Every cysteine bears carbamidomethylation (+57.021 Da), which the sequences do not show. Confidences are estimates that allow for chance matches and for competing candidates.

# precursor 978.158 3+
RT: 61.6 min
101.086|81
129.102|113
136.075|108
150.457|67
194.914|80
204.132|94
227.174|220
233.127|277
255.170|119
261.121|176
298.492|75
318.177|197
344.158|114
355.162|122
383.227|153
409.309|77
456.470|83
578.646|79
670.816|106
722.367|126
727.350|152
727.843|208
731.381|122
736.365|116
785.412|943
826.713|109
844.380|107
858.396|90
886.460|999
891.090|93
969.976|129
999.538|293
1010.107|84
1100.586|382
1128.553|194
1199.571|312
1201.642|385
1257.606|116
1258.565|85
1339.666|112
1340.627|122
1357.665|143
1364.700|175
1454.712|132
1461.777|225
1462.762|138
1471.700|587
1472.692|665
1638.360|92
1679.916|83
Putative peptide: (ac)-IVQTYHVNMAGTNPYTTITPQEINGK
Estimated probability: 0.99
Also possible: -
PTMs: acetylation on the N-terminus; Theoretical neutral mass: 2931.4437 Da; Share of listed intensity explained: 82%; Backbone bonds with an ion: 14 of 25; Neutral mass: 2931.452 Da
Identified fragments: 129.102 is y1-18 | 136.075 is Imm-Y | 204.132 is y2 | 227.174 is a2 | 233.127 is PY-28 internal | 255.170 is b2 | 261.121 is PY internal | 318.177 is y3 | 344.158 is AGTN internal | 355.162 is PQE internal | 383.227 is b3 | 670.816 is b12-17^2 | 722.367 is y13-18^2 | 727.350 is b13-18^2 | 727.843 is b13-17^2 | 731.381 is y13^2 | 736.365 is b13^2 | 785.412 is y7 | 886.460 is y8 | 999.538 is y9 | 1100.586 is y10 | 1128.553 is b9 | 1199.571 is b10 | 1201.642 is y11 | 1339.666 is y24^2 | 1340.627 is b12-17 | 1357.665 is b12 | 1364.700 is y12 | 1461.777 is y13 | 1471.700 is b13 | 1472.692 is b13 13C

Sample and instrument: The analysed material came from Homo sapiens. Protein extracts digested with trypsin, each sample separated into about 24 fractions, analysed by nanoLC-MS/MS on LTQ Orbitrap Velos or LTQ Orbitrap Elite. Protease for the digest: trypsin. Fragmentation was carried out by HCD.